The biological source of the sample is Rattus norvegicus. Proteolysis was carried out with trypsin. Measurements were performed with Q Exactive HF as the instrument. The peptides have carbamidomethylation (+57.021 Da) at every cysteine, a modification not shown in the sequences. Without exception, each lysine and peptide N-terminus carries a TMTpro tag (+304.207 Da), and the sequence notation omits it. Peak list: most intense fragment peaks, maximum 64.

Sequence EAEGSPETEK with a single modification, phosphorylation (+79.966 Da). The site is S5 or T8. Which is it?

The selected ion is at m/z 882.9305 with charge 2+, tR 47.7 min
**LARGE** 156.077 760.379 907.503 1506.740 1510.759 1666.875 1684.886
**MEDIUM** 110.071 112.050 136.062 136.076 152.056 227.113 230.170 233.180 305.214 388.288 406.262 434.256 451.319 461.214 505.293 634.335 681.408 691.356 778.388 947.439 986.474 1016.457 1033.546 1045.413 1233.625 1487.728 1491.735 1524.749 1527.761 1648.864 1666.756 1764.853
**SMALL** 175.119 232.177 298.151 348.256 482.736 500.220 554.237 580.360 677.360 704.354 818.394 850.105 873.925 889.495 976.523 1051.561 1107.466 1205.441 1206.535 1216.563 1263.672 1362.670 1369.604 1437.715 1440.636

Modified at S5: EAEGS(+79.97)PETEK. Supporting ion data: y3 at 681.408 and y5 at 907.503. Fit: S5, not T8.

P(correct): 99%
Peak annotations:
- 451.319: y1
- 580.360: y2
- 681.408: y3
- 907.503: y5
- 434.256: b1
- 505.293: b2
- 634.335: b3
- 691.356: b4
- 889.495: y5-18
- 976.523: y6-98
- 1033.546: y7-98
- 1233.625: y9-98
- 760.379: b5-98
- 986.474: b7-98
- 1216.563: b9-98
- 406.262: a1
- 873.925: precursor-18^2
- 1764.853: precursor
- 305.214: intact tag